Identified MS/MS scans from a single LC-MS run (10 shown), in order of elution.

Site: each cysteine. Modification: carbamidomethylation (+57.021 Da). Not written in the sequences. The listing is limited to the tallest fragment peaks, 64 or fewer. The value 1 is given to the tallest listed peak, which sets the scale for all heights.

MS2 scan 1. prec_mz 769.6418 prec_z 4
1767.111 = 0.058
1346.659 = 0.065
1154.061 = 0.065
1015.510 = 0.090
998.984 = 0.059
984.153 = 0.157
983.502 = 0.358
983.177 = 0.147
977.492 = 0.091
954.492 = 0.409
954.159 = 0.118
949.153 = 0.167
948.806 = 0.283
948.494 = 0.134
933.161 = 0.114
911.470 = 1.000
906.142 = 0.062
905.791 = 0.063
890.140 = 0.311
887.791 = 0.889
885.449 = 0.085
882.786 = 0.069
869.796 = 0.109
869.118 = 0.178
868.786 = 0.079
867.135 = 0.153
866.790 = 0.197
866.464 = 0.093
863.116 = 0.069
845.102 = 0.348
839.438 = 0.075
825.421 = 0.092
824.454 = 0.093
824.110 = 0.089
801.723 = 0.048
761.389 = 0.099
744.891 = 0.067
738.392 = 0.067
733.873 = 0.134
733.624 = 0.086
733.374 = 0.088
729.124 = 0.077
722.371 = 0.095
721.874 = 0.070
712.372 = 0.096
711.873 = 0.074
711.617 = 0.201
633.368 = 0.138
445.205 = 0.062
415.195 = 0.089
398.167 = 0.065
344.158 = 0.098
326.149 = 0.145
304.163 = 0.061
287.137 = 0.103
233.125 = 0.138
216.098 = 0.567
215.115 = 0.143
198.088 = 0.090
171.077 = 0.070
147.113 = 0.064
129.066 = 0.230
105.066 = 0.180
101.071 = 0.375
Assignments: y25+++ = 911.470; y24+++ = 887.791; b3 = 216.098; a2 = 101.071; y22+++ = 845.102; b2 = 129.066; y23+++ isotope = 869.118; y27+++ = 983.177; b4-H2O = 326.149; y5 = 633.368; y26+++ = 954.159; ASQ internal = 287.137; b4 = 344.158; b3-H2O = 198.088; b5 = 415.195; y15++ = 885.449; y23+++ = 868.786; b5-NH3 = 398.167; y1 = 147.113
Possible sequences:
1. GASQAGAPQGRVPEARPNSM[Oxidation]VVEHPEFLK, fairly high, 90%
Matched intensity: 47%
Bond coverage: 9 of 28

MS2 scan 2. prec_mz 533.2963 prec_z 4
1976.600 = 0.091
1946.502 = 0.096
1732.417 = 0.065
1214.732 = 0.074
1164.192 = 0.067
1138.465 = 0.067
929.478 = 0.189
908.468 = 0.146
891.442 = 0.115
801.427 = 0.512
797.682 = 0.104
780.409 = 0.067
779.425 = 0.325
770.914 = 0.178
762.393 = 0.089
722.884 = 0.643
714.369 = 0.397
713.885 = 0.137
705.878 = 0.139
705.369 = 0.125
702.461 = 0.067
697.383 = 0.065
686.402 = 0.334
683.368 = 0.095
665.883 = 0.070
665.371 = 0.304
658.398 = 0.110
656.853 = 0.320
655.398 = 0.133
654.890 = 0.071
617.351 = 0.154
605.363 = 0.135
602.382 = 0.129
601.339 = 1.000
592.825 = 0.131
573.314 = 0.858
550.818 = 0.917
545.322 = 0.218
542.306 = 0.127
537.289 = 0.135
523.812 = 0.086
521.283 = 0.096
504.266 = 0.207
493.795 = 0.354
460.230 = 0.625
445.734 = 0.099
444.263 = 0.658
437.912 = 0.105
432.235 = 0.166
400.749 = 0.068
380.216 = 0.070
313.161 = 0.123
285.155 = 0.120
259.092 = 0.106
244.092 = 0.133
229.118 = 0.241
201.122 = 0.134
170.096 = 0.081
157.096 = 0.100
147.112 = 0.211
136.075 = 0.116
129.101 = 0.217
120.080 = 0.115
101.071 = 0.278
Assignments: y11++ = 601.339; y10++ = 550.818; b4 = 573.314; y8++ = 444.263; y13++ = 722.884; b3 = 460.230; b6 = 801.427; y13-NH3++ = 714.369; y9++ = 493.795; b5 = 686.402; y14++ = 779.425; y12-NH3++ = 656.853; y12++ = 665.371; imm(Q) = 101.071; LD internal = 229.118; a4 = 545.322; y1-H2O = 129.101; y1 = 147.112; b7 = 929.478; y14-NH3++ = 770.914; a3 = 432.235; y13-H2O++ = 713.885; LD-CO internal = 201.122; DQ internal = 244.092; y11-NH3++ = 592.825; y10-NH3++ = 542.306; b2 = 313.161; imm(F) = 120.080; a5 = 658.398; y7++ = 400.749
Possible sequences:
1. [Acetyl]-RNFILDQTNVSAAAQRRK, high, 99%
Matched intensity: 74%
Bond coverage: 11 of 17

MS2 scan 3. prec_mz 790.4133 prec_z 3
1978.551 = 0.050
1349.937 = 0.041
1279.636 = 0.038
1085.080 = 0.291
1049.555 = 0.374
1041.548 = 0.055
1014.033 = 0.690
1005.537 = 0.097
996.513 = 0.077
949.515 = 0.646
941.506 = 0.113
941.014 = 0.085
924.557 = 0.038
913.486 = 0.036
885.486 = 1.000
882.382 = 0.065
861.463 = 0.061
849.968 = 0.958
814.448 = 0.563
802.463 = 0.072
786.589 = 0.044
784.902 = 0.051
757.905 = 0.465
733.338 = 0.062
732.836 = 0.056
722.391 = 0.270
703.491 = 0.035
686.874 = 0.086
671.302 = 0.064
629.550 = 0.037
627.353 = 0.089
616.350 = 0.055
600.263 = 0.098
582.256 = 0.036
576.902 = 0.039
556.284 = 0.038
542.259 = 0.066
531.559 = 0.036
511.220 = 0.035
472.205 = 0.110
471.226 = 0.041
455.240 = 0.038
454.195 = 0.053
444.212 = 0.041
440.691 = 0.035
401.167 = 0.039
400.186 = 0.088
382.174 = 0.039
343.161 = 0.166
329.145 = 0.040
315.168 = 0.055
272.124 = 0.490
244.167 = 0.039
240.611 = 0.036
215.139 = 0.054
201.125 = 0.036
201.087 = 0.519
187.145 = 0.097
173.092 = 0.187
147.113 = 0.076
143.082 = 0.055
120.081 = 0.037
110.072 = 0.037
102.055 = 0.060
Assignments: y17++ = 885.486; y16++ = 849.968; y19++ = 1014.033; y18++ = 949.515; y15++ = 814.448; b2 = 201.087; b3 = 272.124; y14++ = 757.905; y20++ = 1049.555; y21++ = 1085.080; y13++ = 722.391; a2 = 173.092; b4 = 343.161; b5 = 472.205; b6 = 600.263; TL-CO internal = 187.145; AAEQ internal = 400.186; y12++ = 686.874; b7 = 671.302; imm(E) = 102.055; AA internal = 143.082; a4 = 315.168; TL internal = 215.139; b5-H2O = 454.195; a5 = 444.212; AEQ internal = 329.145; EAAE internal = 401.167; b6-H2O = 582.256
Possible sequences:
1. AEAAEQAALAANQESNIARTLAR, fairly high, 90%
Matched intensity: 80%
Bond coverage: 10 of 22

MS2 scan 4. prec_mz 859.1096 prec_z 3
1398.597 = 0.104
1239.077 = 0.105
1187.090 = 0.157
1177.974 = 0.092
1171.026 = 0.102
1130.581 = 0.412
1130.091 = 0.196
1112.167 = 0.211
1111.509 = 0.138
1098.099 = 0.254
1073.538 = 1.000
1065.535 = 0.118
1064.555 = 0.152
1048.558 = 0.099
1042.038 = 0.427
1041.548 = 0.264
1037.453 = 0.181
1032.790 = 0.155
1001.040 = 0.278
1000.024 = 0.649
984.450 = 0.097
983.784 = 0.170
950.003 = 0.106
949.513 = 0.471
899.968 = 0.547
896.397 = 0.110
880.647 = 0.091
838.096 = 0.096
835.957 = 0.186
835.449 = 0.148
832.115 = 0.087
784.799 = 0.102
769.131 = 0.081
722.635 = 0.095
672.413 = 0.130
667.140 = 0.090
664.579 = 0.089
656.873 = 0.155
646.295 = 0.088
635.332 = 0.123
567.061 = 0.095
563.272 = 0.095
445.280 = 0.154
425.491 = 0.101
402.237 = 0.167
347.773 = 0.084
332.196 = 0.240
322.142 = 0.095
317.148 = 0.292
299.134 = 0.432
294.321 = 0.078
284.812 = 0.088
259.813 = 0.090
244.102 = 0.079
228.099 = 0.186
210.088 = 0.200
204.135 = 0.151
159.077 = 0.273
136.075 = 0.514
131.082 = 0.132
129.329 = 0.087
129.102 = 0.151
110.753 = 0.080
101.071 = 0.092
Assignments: y19++ = 1073.538; y18++ = 1000.024; y16++ = 899.968; y17++ = 949.513; b4-H2O = 299.134; b4 = 317.148; b2 = 159.077; y19-CH4SO++ = 1041.548; y20-CH4SO++ = 1098.099; y3 = 332.196; y20++ = 1130.091; y15++ isotope = 835.957; b3-H2O = 228.099; y12++ = 656.873; y4 = 445.280; y19-H2O++ = 1064.555; y1-H2O = 129.102; y2 = 204.135; y15++ = 835.449; a2 = 131.082; y6 = 672.413; imm(Q) = 101.071
Possible sequences:
1. GTSALM[Oxidation]TVELDEERGAQVQVLQGK, high, 99%
Matched intensity: 52%
Bond coverage: 12 of 23

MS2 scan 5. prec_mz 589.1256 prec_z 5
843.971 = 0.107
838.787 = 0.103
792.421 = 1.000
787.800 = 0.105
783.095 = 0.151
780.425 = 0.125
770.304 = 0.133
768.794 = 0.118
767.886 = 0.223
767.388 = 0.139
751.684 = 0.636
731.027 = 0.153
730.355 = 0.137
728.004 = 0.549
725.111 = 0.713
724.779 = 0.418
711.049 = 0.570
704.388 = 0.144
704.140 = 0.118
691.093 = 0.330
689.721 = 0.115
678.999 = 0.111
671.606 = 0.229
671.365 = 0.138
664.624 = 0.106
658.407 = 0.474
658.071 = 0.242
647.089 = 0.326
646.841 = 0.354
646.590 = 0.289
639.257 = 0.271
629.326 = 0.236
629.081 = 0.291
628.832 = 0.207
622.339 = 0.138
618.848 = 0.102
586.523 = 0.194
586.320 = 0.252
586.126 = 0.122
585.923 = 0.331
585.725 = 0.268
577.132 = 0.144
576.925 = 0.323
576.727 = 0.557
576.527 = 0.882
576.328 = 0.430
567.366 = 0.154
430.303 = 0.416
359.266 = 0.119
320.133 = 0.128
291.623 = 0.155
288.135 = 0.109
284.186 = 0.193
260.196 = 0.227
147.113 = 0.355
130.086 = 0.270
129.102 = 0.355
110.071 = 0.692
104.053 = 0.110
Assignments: b21+++ = 792.421; parent-CH4SO^5 isotope = 576.527; y20+++ isotope = 725.111; imm(H) = 110.071; b19+++ = 711.049; parent-CH4SO^5 2nd isotope = 576.727; y18+++ isotope = 658.407; parent-CH4SO^5 = 576.328; y20+++ = 724.779; y4 = 430.303; y1-H2O = 129.102; y1 = 147.113; parent-NH3^5 isotope = 585.923; y19+++ = 691.093; parent-CH4SO^5 3rd isotope = 576.925; b5 = 639.257; y1-NH3 = 130.086; parent-NH3^5 = 585.725; y18+++ = 658.071; y2 = 260.196; y5++ = 284.186; b4++ = 291.623; y5 = 567.366; b6 = 770.304; b5++ = 320.133; parent-NH3^5 2nd isotope = 586.126; y3 = 359.266; imm(M) = 104.053
Possible sequences:
1. RYM[Oxidation]DGMTVGVVRQVRPIVGPFHAVLK, fairly high, 85%
Matched intensity: 62%
Bond coverage: 11 of 25

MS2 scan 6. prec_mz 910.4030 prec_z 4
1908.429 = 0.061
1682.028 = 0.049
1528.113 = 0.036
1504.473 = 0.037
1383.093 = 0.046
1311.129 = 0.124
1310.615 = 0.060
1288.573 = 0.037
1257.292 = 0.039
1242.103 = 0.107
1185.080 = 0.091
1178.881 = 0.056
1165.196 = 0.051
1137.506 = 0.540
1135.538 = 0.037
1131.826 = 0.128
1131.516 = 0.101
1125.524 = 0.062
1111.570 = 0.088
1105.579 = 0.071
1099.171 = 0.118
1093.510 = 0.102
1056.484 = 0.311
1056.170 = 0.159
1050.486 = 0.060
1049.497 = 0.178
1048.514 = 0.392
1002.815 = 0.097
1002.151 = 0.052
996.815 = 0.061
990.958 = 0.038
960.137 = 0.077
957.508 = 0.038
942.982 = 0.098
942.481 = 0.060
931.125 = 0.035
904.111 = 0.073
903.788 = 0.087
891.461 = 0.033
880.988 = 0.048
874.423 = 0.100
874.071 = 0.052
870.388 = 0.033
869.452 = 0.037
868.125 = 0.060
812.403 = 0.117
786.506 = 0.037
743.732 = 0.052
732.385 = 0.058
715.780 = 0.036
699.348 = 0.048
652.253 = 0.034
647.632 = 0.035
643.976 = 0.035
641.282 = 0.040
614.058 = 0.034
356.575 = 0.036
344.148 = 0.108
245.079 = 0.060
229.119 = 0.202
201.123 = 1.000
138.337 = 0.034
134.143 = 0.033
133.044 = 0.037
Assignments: a2 = 201.123; y28+++ = 1137.506; y17++ = 1048.514; b2 = 229.119; y26+++ = 1056.170; y27+++ = 1099.171; y13++ = 812.403; b3 = 344.148; y20++ = 1242.103; y15++ isotope = 942.982; y25+++ = 1002.815; y19++ = 1185.080; DE internal = 245.079; y15++ = 942.481; y21++ = 1310.615; y12++ = 732.385; y21+++ = 874.071; y17+++ = 699.348; imm(C(cam)) = 133.044; b12++ = 715.780
Possible sequences:
1. DIDECESGIHNCLPDFICQNTLGSFRCRPK, fairly high, 90%
Matched intensity: 55%
Bond coverage: 12 of 29

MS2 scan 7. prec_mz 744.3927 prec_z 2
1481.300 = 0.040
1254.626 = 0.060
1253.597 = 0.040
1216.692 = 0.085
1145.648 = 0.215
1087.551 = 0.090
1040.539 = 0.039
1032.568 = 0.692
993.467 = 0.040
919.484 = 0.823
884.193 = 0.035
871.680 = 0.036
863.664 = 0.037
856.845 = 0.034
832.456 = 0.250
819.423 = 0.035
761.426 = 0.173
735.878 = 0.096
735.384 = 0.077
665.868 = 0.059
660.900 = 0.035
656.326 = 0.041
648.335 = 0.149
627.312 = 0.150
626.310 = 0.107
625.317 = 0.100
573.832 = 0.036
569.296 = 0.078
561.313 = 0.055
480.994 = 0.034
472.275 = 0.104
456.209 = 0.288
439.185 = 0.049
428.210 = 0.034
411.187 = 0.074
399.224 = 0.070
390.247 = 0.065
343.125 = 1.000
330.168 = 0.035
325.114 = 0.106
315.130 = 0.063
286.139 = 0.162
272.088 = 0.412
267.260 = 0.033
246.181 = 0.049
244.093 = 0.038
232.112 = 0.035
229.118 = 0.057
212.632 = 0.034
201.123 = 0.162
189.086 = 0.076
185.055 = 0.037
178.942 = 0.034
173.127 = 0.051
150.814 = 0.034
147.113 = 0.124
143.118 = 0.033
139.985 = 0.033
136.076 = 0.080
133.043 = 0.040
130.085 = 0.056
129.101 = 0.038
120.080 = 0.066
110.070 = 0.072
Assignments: b3 = 343.125; y8 = 919.484; y9 = 1032.568; b2 = 272.088; b4 = 456.209; y7 = 832.456; y10 = 1145.648; LS internal = 201.123; y5 = 648.335; y1 = 147.113; b3-H2O = 325.114; parent-NH3++ = 735.878; y11 = 1216.692; b5 = 569.296; parent-H2O++ = 735.384; y3 = 390.247; a3 = 315.130; y12++ = 665.868; y1-NH3 = 130.085; LS-CO internal = 173.127; b4-NH3 = 439.185; b6 = 656.326; a2 = 244.093; y1-H2O = 129.101
Possible sequences:
1. [Acetyl]-DNALLSAIEESRK, high, 99%
Matched intensity: 68%
Bond coverage: 9 of 12

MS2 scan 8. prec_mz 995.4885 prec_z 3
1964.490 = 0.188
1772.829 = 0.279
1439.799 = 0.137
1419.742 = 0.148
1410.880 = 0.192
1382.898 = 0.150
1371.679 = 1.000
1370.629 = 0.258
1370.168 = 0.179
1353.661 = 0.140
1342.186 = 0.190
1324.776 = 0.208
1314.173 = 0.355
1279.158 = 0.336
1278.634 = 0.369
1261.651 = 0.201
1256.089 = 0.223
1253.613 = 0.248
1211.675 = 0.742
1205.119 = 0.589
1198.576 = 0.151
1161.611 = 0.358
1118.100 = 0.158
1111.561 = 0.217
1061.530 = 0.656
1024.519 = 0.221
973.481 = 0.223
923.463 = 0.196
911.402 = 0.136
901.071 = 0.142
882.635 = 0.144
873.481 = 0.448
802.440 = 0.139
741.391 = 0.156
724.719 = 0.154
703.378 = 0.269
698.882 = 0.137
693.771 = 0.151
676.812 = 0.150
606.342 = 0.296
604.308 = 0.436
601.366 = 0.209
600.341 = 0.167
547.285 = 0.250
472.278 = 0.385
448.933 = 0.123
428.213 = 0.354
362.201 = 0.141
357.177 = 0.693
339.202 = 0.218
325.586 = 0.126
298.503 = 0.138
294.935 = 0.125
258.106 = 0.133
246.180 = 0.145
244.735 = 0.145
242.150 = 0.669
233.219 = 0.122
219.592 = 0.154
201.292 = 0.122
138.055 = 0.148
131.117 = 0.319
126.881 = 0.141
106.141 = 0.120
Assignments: y27++ = 1371.679; y13 = 1211.675; b3 = 357.177; b2 = 242.150; y21++ = 1061.530; y24++ = 1205.119; y10 = 873.481; y7 = 604.308; y25++ = 1278.634; y23++ = 1161.611; y26++ = 1314.173; b4 = 428.213; y13++ = 606.342; b16 = 1772.829; y8 = 703.378; y6 = 547.285; y20-NH3++ = 1024.519; LPQ internal = 339.202; y14 = 1324.776; y22++ = 1118.100; y4 = 362.201; y9 = 802.440; y15 = 1439.799
Possible sequences:
1. LQDAFSSIGQSCHLDLPQIAVVGGQSAGK isolated at M+1, fairly high, 90%
Matched intensity: 55%
Bond coverage: 16 of 28

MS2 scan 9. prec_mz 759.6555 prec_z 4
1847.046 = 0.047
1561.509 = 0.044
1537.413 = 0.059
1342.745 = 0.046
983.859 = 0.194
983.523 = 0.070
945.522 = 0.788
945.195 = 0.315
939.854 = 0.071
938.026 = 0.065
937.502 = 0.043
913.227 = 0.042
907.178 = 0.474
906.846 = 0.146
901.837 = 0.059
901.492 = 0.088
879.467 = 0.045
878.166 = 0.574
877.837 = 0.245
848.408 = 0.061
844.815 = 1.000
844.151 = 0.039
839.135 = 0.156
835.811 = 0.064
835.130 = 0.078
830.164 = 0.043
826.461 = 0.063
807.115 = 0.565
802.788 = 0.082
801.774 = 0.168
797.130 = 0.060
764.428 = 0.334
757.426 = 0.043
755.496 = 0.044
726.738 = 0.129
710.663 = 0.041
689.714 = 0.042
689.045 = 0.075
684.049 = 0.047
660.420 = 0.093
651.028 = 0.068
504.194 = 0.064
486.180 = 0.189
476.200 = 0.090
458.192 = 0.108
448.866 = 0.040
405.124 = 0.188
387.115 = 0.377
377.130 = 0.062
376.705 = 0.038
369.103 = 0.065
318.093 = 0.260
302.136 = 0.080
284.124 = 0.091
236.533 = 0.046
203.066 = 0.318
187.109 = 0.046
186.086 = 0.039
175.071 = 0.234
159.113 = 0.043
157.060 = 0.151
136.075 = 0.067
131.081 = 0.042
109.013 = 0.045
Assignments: y20+++ = 844.815; y23+++ isotope = 945.522; y21+++ isotope = 878.166; y19+++ = 807.115; b4-H2O = 387.115; y18+++ = 764.428; b2 = 203.066; y23+++ = 945.195; b3 = 318.093; y21+++ = 877.837; a2 = 175.071; y24+++ isotope = 983.859; b5-H2O = 486.180; b4 = 405.124; y22+++ = 906.846; y17+++ = 726.738; y5 = 660.420; DSV-H2O internal = 284.124; a5 = 476.200; DSV internal = 302.136; y16+++ = 689.045; y24+++ = 983.523; y15+++ = 651.028; imm(Y) = 136.075; b5 = 504.194; a4 = 377.130; SV internal = 187.109; SV-CO internal = 159.113
Possible sequences:
1. SDDSVIQLLNPNRQTIYFRDFRPLK, fairly high, 90%
Matched intensity: 71%
Bond coverage: 11 of 24

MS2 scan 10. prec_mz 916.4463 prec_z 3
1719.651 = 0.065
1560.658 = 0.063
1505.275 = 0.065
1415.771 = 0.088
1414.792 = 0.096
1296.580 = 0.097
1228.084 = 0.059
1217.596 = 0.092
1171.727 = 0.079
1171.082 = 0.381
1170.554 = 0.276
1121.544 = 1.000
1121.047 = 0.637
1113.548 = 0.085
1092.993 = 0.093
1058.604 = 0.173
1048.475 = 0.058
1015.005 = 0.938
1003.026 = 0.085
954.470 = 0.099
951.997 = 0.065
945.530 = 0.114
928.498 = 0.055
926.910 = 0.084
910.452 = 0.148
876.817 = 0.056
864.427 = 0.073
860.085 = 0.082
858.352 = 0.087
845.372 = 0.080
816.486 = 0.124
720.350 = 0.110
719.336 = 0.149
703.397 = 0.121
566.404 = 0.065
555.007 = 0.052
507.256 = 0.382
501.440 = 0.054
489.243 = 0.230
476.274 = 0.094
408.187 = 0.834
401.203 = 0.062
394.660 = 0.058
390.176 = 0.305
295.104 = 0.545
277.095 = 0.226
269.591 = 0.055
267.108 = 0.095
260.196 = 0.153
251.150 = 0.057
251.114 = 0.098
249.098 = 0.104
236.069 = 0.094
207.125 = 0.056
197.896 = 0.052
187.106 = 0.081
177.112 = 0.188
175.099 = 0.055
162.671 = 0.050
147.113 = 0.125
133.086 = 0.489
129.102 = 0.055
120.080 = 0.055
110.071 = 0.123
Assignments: y19++ isotope = 1121.544; y17++ = 1015.005; b3 = 408.187; y19++ = 1121.047; b2 = 295.104; b4 = 507.256; b3-H2O = 390.176; b4-H2O = 489.243; b2-H2O = 277.095; y9 = 1058.604; y2 = 260.196; b6 = 719.336; parent-H2O+++ = 910.452; y1 = 147.113; y7 = 816.486; imm(H) = 110.071; y6 = 703.397; y8 = 945.530; y12 = 1414.792; a2 = 267.108; y4 = 476.274; b14++ = 845.372; HL internal = 251.150; y8-NH3 = 928.498; y1-H2O = 129.102
Possible sequences:
1. [Acetyl]-DHLVPDPGCHYDQLIEINLSELK, high, 99%
Matched intensity: 64%
Bond coverage: 12 of 22

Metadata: Taxon: Homo sapiens. Digestion protease: trypsin. Fragmentation: HCD.